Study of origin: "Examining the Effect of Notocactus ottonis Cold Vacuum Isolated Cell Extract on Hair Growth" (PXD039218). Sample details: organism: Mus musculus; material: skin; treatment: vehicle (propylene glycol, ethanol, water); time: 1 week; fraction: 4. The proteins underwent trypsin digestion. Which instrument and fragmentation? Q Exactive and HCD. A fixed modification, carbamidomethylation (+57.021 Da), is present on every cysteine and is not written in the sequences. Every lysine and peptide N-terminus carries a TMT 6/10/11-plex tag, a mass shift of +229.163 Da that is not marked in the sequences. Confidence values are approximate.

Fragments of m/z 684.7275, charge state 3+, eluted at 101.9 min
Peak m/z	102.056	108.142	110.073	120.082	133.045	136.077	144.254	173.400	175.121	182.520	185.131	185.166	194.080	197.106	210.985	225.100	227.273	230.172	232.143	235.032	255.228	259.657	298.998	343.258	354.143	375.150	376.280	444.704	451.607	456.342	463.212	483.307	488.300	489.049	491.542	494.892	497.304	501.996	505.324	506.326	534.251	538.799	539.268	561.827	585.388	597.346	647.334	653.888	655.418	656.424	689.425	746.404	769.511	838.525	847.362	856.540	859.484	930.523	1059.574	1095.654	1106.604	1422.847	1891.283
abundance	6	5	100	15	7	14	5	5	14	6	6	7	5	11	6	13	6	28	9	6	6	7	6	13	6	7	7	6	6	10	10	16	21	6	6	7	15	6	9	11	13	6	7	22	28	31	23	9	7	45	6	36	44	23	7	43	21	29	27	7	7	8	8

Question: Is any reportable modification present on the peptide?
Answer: No, nothing to report.

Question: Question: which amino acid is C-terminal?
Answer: Arginine [R].

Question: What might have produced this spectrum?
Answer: LIEALSHEAIVLAACGR - 99%

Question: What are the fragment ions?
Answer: immonium E = 102.056, immonium H = 110.073, immonium C(cam) = 133.045, y1 = 175.121, int AL = 185.131, int SH-CO = 197.106, int SH = 225.100, cleaved tag = 230.172, y2 = 232.143, b1 = 343.258, int SHE = 354.143, y3-NH3 = 375.150, b2 = 456.342, y4 = 463.212, b7-H2O^2 = 488.300, b7^2 = 497.304, y5 = 534.251, b8^2 = 561.827, b3 = 585.388, b9^2 = 597.346, y6 = 647.334, b10^2 = 653.888, b4 = 656.424, y7 = 746.404, b5 = 769.511, b6-H2O = 838.525, b6 = 856.540, y8 = 859.484, y9 = 930.523, y10 = 1059.574

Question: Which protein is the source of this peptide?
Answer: Protein RCC2 (Rcc2, Q8BK67, Mus musculus), residues 193 to 209.

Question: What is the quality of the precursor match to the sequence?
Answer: m/z (calc) = 684.7206; error = +10.0 ppm.